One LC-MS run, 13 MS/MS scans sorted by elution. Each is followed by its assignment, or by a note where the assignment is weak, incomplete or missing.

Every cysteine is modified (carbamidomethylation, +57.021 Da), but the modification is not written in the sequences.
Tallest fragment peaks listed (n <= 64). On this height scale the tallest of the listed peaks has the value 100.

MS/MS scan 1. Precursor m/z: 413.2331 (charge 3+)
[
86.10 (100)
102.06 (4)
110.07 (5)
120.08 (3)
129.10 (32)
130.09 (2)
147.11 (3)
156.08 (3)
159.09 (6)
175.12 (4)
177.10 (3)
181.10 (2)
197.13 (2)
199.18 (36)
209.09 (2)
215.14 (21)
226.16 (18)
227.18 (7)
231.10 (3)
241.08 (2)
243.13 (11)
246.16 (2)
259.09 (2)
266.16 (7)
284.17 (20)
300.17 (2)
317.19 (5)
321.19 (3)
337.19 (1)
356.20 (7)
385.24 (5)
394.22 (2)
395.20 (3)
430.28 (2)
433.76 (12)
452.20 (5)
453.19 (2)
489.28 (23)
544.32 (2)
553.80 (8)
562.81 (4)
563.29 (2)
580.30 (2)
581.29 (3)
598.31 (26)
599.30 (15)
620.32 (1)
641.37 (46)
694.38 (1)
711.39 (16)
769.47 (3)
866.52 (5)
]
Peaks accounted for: immonium L/I = 86.10, immonium E = 102.06, y1 = 175.12, a2 = 215.14, internal PK = 226.16, b2 = 243.13, y2 = 246.16, y3-NH3 = 300.17, y3 = 317.19, y6 2+ = 321.19, y7 2+ = 385.24, y4 = 430.28, y8 2+ = 433.76, y9-H2O 2+ = 489.28, y5 = 544.32, b5-NH3 = 580.30, y6 = 641.37, b6 = 694.38, y7 = 769.47, y8 = 866.52
Ranked matches:
1. VE(me)EPKPNLAAR (leaning)

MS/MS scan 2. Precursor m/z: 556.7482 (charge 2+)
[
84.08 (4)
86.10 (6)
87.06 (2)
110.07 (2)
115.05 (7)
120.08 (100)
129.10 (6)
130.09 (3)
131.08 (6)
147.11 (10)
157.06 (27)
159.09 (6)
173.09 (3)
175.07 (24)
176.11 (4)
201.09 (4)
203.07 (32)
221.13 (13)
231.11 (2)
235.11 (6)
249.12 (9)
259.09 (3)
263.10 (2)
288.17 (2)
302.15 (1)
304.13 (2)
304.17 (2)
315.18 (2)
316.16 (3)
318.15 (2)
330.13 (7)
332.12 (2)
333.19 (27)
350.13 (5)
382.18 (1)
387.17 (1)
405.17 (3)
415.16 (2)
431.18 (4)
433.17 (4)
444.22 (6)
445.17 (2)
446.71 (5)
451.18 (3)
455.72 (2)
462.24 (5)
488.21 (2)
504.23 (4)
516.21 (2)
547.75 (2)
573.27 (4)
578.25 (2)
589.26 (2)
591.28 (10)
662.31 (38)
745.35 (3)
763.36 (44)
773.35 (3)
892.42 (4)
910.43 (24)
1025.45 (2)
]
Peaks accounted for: no assignments
Ranked matches: no confident match

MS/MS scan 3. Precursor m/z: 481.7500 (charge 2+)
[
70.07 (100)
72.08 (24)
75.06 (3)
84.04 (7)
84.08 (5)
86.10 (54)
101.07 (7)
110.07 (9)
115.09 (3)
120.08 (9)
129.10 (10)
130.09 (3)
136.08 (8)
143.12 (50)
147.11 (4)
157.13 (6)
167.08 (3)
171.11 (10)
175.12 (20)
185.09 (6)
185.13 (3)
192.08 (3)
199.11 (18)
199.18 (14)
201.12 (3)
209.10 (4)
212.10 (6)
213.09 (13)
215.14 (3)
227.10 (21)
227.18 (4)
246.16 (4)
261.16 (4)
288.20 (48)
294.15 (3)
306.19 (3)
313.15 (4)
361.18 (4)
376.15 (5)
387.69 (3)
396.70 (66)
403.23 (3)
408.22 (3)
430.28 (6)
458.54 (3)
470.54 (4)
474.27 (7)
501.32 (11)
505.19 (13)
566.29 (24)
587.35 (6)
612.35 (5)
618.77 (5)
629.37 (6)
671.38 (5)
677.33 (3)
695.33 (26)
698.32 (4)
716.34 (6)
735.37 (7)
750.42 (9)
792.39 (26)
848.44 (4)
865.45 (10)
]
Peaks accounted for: immonium P = 70.07, immonium L/I = 86.10, immonium Y = 136.08, y1 = 175.12, a2 = 185.09, b2 = 213.09, y3 = 361.18, b3 = 376.15, y4 = 474.27, y5 = 587.35, y6 = 750.42, y7 = 865.45
Ranked matches:
1. PDYLLADR (fairly confident)

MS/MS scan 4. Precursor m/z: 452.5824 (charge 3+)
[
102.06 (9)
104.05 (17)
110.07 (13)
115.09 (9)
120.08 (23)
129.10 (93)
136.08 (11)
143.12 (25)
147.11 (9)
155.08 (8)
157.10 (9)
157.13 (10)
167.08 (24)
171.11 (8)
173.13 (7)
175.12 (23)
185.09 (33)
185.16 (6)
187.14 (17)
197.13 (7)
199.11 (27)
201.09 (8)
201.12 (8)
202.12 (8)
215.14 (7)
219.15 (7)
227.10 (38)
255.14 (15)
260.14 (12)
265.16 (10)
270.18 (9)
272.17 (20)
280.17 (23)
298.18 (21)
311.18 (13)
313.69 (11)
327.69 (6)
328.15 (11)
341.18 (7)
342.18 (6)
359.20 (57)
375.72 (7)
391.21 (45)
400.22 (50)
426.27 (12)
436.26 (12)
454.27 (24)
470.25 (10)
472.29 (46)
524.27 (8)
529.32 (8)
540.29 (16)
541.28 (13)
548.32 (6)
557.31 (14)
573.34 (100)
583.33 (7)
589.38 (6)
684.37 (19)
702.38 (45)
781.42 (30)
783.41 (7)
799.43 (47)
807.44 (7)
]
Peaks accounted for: no assignments
Ranked matches: unidentified

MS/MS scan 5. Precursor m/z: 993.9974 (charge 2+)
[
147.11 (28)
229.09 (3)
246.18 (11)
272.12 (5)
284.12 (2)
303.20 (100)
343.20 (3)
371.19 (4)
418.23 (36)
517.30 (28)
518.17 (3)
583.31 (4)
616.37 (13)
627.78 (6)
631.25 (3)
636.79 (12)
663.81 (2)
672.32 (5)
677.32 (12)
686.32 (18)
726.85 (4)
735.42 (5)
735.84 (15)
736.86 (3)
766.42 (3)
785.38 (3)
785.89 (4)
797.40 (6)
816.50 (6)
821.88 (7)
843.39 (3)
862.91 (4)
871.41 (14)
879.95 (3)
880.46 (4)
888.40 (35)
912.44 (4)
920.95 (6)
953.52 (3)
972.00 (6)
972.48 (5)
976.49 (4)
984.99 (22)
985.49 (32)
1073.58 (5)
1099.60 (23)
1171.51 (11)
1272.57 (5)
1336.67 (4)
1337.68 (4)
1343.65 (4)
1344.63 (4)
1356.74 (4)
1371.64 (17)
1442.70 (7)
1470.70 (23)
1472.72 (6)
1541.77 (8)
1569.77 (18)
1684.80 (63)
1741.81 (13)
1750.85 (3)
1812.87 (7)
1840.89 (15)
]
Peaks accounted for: y1 = 147.11, b3 = 229.09, y2 = 246.18, internal VDG = 272.12, internal PGE = 284.12, y3 = 303.20, internal VVDG = 371.19, y4 = 418.23, y5 = 517.30, b5 = 518.17, internal PGETVV = 583.31, y6 = 616.37, b12-H2O 2+ = 627.78, b6 = 631.25, b12 2+ = 636.79, b13-H2O 2+ = 677.32, b13 2+ = 686.32, b14-H2O 2+ = 726.85, y14 2+ = 735.42, b14 2+ = 735.84, b15 2+ = 785.38, b15 2+ iso1 = 785.89, y8 = 816.50, b17 2+ = 871.41, y16 2+ = 879.95, y16 2+ iso1 = 880.46, b8 = 888.40, b18-NH3 2+ = 912.44, b18 2+ = 920.95, precursor-H2O 2+ = 984.99, precursor-NH3 2+ = 985.49, y11 = 1099.60, b11 = 1171.51, b12 = 1272.57, y13 = 1356.74, b13 = 1371.64, a14 = 1442.70, b14 = 1470.70, a15 = 1541.77, b15 = 1569.77, b16 = 1684.80, b17 = 1741.81, b18 = 1840.89
Ranked matches:
1. GGNCELT(fo)KPGETVVVDGVK (fairly confident)

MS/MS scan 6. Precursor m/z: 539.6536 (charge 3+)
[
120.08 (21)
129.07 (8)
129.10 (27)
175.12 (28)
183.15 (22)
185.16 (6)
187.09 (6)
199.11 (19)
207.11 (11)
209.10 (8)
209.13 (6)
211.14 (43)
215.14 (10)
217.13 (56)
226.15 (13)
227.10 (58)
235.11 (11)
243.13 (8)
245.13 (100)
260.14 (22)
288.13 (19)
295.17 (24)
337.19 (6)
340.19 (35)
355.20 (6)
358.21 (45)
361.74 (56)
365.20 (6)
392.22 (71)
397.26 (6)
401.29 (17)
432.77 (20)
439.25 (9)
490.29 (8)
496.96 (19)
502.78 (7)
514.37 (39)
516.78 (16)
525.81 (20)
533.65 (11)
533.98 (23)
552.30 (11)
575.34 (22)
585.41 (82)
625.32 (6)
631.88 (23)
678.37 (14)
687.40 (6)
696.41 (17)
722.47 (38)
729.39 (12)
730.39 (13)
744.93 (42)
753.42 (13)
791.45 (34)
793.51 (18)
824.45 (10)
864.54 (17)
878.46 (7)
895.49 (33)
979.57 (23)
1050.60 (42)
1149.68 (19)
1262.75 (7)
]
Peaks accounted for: y1 = 175.12, internal PE-CO = 199.11, internal AH = 209.10, b2-NH3 = 209.13, internal EI-CO = 215.14, b2 = 226.15, internal PE = 227.10, internal EI = 243.13, b3-H2O = 337.19, internal PEI = 340.19, b3 = 355.20, y6 2+ = 361.74, y7 2+ = 397.26, y3 = 401.29, y8 2+ = 432.77, internal PEIV = 439.25, y9 2+ = 490.29, y14 3+ = 496.96, y4 = 514.37, b10 2+ = 516.78, y10 2+ = 525.81, precursor-H2O 3+ = 533.65, precursor-NH3 3+ = 533.98, b11 2+ = 552.30, y11 2+ = 575.34, y5 = 585.41, internal PEIVAD = 625.32, y12 2+ = 631.88, y13-H2O 2+ = 687.40, y13 2+ = 696.41, y6 = 722.47, y14 2+ = 744.93, b7 = 753.42, y7 = 793.51, b8 = 824.45, y8 = 864.54, b9-NH3 = 878.46, b9 = 895.49, y9 = 979.57, y10 = 1050.60, y11 = 1149.68, y12 = 1262.75
Ranked matches:
1. KPEIVADAAHAILIR (confident)

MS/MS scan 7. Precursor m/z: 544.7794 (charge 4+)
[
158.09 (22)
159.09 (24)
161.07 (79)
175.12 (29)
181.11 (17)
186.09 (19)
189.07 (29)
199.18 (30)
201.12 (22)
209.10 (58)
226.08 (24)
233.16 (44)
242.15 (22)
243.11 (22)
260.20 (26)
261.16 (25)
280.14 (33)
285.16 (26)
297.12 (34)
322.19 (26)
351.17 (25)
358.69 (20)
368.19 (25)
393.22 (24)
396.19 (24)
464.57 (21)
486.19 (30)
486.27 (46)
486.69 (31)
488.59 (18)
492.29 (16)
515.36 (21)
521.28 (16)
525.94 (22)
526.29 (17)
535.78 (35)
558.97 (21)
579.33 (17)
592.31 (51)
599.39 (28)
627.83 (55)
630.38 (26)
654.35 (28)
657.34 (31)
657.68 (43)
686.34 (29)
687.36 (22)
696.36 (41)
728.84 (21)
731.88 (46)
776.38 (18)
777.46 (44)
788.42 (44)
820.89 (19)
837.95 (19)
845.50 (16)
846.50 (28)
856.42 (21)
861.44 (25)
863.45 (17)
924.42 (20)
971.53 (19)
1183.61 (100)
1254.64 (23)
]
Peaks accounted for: no assignments
Ranked matches: no confident match

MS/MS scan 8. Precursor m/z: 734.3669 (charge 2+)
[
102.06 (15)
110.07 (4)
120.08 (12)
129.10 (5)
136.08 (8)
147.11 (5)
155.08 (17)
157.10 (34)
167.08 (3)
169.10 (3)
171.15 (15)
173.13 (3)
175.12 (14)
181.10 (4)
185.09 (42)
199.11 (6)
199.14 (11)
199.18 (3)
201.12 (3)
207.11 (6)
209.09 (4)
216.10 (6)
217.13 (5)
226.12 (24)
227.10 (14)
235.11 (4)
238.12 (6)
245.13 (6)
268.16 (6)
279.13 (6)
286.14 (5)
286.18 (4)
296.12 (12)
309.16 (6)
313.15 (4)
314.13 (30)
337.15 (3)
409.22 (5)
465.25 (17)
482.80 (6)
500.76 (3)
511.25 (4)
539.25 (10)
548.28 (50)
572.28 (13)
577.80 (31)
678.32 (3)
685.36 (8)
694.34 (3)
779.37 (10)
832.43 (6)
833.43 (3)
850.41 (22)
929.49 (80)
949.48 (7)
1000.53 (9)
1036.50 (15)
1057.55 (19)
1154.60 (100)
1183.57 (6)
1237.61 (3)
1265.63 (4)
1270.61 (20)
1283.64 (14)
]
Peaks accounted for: no assignments
Ranked matches: no confident match

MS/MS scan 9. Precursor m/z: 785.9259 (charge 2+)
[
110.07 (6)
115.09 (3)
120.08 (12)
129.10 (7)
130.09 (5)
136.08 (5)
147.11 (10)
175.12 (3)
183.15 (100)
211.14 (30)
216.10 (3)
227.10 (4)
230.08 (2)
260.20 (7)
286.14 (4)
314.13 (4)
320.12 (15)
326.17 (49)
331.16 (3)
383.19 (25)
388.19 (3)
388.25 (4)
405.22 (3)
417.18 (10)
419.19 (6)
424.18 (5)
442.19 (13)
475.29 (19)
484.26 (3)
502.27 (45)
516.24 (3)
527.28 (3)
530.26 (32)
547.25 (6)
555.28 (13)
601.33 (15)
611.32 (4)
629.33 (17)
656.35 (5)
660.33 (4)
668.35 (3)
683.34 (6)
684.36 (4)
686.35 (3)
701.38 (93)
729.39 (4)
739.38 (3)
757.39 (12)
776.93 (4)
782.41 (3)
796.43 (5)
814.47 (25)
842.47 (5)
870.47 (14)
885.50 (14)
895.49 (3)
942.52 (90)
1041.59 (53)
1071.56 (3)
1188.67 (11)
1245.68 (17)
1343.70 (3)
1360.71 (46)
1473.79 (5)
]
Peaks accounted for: immonium F = 120.08, y1-H2O = 129.10, y1-NH3 = 130.09, y1 = 147.11, a2 = 183.15, b2 = 211.14, internal SQ = 216.10, internal PE = 227.10, y2 = 260.20, internal IDG = 286.14, internal PES = 314.13, internal DGF = 320.12, b3 = 326.17, b4 = 383.19, y3 = 388.25, internal DGFV = 419.19, internal PESQ = 442.19, y4 = 475.29, a5 = 502.27, b5 = 530.26, internal PESQI = 555.28, a6 = 601.33, b6-H2O = 611.32, b6 = 629.33, y6-NH3 = 684.36, b7 = 686.35, y6 = 701.38, a8 = 729.39, b8-H2O = 739.38, b8 = 757.39, precursor-H2O 2+ = 776.93, y7 = 814.47, a9 = 842.47, b9 = 870.47, y8 = 885.50, y9 = 942.52, y10 = 1041.59, y11 = 1188.67, y12 = 1245.68, y13 = 1360.71, y14 = 1473.79
Ranked matches:
1. PIDGFVGALPESQIK (confident)

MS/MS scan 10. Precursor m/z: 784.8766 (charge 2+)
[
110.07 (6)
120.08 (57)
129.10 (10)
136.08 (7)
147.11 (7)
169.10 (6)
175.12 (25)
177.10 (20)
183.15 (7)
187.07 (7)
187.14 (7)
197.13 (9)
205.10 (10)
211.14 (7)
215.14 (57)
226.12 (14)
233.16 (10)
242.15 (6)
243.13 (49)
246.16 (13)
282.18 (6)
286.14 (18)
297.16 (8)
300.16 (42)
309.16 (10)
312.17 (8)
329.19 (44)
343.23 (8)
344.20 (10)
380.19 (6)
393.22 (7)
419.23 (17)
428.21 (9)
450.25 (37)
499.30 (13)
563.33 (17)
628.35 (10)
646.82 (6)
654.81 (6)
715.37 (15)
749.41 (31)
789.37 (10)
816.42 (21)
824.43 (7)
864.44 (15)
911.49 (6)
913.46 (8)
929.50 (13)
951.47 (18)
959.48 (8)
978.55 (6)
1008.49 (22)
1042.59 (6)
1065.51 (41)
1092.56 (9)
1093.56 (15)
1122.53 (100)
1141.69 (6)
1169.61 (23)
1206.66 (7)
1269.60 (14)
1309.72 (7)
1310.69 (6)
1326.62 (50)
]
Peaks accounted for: no assignments
Ranked matches: unassigned

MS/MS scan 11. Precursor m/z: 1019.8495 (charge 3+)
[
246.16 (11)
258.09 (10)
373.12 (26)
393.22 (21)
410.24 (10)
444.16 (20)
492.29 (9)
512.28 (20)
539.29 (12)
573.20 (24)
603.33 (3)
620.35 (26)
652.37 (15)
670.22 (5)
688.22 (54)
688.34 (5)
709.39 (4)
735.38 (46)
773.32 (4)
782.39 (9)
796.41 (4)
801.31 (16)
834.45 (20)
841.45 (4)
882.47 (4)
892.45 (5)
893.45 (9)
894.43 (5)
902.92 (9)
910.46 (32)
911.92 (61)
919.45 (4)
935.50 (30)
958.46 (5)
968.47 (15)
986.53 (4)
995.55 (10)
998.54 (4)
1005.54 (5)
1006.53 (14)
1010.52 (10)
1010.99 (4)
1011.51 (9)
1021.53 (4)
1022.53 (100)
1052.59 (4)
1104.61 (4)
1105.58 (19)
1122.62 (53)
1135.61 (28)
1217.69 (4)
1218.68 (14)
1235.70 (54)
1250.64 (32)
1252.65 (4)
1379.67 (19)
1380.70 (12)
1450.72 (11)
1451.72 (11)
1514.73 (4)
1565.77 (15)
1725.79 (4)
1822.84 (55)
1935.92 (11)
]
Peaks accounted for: y2 = 246.16, internal PC = 258.09, internal PCD = 373.12, y3 = 393.22, b4 = 410.24, internal PCDA = 444.16, y4 = 492.29, b5 = 539.29, internal PCDAE = 573.20, y5-NH3 = 603.33, y5 = 620.35, b6 = 652.37, internal PCDAED = 688.22, b7 = 709.39, y6 = 735.38, b8 = 796.41, y7 = 834.45, a9 = 882.47, b9-H2O = 892.45, b9-NH3 = 893.45, y16-H2O 2+ = 902.92, b9 = 910.46, y16 2+ = 911.92, y8 = 935.50, y17 2+ = 968.47, b10-H2O = 1005.54, b10-NH3 = 1006.53, y9 = 1022.53, b11-H2O = 1104.61, b11-NH3 = 1105.58, b11 = 1122.62, y10 = 1135.61, b12-H2O = 1217.69, b12-NH3 = 1218.68, b12 = 1235.70, y11 = 1250.64, y12 = 1379.67, y13 = 1450.72, y13 iso1 = 1451.72, y15 = 1725.79, y16 = 1822.84, y17 = 1935.92
Ranked matches:
1. PLAQELGSNLVLPCDAEDISTVDQVFAR (fairly confident)

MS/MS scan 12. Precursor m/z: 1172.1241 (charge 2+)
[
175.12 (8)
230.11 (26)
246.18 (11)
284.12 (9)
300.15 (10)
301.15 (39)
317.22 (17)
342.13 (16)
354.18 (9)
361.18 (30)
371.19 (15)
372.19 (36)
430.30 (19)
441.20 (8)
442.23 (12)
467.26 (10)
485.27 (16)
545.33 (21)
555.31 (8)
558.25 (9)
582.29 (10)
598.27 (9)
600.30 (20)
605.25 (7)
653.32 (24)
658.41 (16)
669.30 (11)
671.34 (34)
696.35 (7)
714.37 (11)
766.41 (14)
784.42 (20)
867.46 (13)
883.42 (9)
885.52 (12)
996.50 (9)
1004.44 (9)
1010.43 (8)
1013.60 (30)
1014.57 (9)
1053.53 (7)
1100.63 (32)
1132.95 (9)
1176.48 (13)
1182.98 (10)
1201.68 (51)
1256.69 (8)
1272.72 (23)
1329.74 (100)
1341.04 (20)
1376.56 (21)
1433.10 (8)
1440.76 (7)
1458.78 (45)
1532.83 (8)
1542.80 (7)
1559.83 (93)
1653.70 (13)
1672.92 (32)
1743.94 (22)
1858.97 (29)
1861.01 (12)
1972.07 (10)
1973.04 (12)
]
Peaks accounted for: no assignments
Ranked matches: not identified

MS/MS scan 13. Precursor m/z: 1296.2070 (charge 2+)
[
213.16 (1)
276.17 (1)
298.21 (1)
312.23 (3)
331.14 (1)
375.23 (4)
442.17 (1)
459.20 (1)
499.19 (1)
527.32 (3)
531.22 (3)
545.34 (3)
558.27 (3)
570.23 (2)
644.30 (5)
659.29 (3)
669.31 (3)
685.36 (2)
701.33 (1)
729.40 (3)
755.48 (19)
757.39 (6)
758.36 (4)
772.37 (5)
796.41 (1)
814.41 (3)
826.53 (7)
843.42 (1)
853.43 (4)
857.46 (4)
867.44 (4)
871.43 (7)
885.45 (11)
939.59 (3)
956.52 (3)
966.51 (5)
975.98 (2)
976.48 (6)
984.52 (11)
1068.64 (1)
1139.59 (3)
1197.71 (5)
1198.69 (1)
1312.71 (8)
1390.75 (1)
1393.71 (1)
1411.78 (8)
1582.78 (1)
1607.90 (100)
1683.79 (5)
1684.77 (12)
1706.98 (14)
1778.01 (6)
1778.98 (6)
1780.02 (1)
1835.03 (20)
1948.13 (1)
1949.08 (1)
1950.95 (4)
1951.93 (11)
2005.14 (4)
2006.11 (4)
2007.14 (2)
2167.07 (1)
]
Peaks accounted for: no assignments
Ranked matches: no peptide assigned

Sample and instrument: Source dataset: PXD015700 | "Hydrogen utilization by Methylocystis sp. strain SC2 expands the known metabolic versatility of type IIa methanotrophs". The origin of the sample is Methylocystis hydrogenophila. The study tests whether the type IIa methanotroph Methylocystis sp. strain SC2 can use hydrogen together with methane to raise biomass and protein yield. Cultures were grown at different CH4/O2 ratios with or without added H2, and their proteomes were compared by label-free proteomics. Sample conditions: strain: SC2; material: cells. Proteins were subjected to digestion with trypsin. Spectrometer: Q Exactive.